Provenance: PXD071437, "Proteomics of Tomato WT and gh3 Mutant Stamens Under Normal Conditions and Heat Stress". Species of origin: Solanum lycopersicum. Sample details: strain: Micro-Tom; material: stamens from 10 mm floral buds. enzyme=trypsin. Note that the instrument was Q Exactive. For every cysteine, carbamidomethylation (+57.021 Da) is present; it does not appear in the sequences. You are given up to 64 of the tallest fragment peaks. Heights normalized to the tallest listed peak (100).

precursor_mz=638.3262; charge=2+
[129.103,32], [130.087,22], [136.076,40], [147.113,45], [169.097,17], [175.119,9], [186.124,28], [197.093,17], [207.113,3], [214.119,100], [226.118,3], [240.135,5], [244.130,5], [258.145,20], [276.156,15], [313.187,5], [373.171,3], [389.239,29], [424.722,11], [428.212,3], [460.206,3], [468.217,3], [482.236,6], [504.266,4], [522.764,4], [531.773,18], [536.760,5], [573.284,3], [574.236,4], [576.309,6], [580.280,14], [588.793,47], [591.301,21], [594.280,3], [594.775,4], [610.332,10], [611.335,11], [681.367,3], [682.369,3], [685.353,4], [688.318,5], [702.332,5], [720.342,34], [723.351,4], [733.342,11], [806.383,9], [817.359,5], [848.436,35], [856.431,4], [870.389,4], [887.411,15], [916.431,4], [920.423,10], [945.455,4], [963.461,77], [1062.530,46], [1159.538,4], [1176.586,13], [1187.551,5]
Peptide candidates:
1. VNVDKESDLEK (very high)
Chemical formula: C53H90N14O22; Error: +1.9 ppm; Matched intensity: 79%; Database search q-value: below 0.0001; From protein: Threonine dehydratase 2 biosynthetic, chloroplastic (TD2, P25306); Protein's organism: Solanum lycopersicum; Measured neutral mass: 1274.638 Da; Residues whose order the peaks leave open: none
Peaks accounted for: 129.103 -> y1-H2O, 130.087 -> y1-NH3, 147.113 -> y1, 186.124 -> a2, 197.093 -> b2-NH3, 214.119 -> b2, 244.130 -> DK internal, 258.145 -> y2-H2O, 276.156 -> y2, 313.187 -> b3, 373.171 -> DKE internal, 389.239 -> y3, 424.722 -> y7 2+, 428.212 -> b4, 460.206 -> DKES internal, 482.236 -> y8 2+, 504.266 -> y4, 522.764 -> y9-H2O 2+, 531.773 -> y9 2+, 573.284 -> y5-H2O, 580.280 -> y10-NH3 2+, 588.793 -> y10 2+, 591.301 -> y5, 685.353 -> b6, 702.332 -> y6-H2O, 720.342 -> y6, 848.436 -> y7, 870.389 -> b8-NH3, 887.411 -> b8, 945.455 -> y8-H2O, 963.461 -> y8, 1062.530 -> y9, 1159.538 -> y10-NH3, 1176.586 -> y10